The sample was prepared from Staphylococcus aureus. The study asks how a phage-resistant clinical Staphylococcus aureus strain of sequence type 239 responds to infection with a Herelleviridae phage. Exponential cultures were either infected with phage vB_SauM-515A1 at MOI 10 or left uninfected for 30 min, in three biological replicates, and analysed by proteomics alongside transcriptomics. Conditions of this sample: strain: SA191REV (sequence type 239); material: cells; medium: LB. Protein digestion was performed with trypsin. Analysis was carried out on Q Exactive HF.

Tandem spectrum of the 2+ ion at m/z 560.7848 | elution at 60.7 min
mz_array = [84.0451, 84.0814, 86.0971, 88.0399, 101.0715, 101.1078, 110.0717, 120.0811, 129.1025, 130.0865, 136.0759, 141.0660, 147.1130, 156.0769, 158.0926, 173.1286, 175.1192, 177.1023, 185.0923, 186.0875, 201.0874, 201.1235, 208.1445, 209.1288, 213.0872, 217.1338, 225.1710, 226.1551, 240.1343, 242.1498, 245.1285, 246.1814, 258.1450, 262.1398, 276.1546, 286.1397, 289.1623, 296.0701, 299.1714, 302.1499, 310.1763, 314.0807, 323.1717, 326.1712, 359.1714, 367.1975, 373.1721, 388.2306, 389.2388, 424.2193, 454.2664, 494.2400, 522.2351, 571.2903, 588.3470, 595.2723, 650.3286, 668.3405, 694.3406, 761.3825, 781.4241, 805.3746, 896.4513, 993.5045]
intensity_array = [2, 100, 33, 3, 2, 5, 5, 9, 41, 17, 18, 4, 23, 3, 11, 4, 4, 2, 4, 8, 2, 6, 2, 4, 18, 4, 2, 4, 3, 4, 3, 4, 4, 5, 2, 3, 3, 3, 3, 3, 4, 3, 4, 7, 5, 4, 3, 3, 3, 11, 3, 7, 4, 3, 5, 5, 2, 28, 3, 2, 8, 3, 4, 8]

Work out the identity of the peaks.
ion	m/z
imm E-H2O	84.0451
imm K-NH3	84.0814
imm L/I	86.0971
imm D	88.0399
imm Q	101.0715
imm K	101.1078
imm F	120.0811
y1-H2O	129.1025
y1-NH3	130.0865
y1	147.1130
a2	158.0926
b2	186.0875
y2	262.1398
b3	299.1714
y3-H2O	373.1721
y5	595.2723
y6	694.3406
y7-NH3	805.3746

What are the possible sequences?
NAIQVGFEDK, probability 0.99

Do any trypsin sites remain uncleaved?
None were missed.

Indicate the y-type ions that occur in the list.
y1, y2, y5 and y6.

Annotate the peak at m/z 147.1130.
The ion observed at m/z 147.1130 is y1. It represents the last residue (K), charge 1+.